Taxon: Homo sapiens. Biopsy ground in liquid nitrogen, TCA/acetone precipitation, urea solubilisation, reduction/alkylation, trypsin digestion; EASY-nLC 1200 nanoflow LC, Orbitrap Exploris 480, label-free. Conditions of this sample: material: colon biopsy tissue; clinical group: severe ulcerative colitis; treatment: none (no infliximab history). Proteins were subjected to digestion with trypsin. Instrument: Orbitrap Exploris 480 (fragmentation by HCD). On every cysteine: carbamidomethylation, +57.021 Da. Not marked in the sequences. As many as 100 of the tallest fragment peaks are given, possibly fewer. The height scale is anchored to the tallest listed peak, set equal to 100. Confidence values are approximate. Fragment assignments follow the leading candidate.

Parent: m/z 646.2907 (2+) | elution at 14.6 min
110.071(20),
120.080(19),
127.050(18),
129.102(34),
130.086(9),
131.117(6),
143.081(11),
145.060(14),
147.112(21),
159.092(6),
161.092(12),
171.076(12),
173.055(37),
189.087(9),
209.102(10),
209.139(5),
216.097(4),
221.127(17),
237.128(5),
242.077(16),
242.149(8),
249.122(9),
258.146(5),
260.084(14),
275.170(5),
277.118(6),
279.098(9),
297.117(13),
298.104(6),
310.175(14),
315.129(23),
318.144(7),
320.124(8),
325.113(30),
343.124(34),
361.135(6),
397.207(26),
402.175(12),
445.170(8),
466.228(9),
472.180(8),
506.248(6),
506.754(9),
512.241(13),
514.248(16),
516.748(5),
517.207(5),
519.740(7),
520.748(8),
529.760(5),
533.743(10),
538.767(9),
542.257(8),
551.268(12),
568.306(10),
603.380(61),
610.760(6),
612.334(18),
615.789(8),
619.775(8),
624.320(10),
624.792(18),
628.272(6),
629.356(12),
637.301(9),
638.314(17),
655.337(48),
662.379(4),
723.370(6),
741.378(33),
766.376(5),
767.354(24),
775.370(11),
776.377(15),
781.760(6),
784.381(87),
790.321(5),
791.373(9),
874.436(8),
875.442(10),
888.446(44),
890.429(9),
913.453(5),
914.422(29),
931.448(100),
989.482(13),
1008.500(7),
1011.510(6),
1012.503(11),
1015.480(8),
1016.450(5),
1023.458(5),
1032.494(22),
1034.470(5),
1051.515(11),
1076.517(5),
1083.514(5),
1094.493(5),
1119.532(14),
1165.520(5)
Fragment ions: 147.11 [y1]; 310.18 [y2]; 397.21 [y3]; 568.31 [y4]; 655.34 [y5]; 784.38 [y6]; 931.45 [y7]; 466.23 [y7^2+]; 1032.49 [y8]; 516.75 [y8^2+]; 1119.53 [y9]; 173.06 [b2]; 260.08 [b3]; 361.14 [b4]; 129.10 [y1-18]; 130.09 [y1-17]; 638.31 [y5-17]; 766.38 [y6-18]; 767.35 [y6-17]; 914.42 [y7-17]; 551.27 [y9-18^2+]; 242.08 [b3-18]; 343.12 [b4-18]; 145.06 [a2]; 161.09 [internal ST-28]; 171.08 [internal ST-18]; 189.09 [internal ST]; 221.13 [internal TF-28]; 249.12 [internal TF]; 277.12 [internal FE]; 120.08 [imm F]
Shortlist: {"GDSTFESK[+43.0058]SYK": "probable"}
Modified residues: carbamylation on K8
Elemental formula: C55H82N14O22
Monoisotopic mass: 1290.5728 Da
Mass error: -4.6 ppm
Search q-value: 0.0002
Protein's organism: Homo sapiens
Order not fixed by the main ion series: G1-D2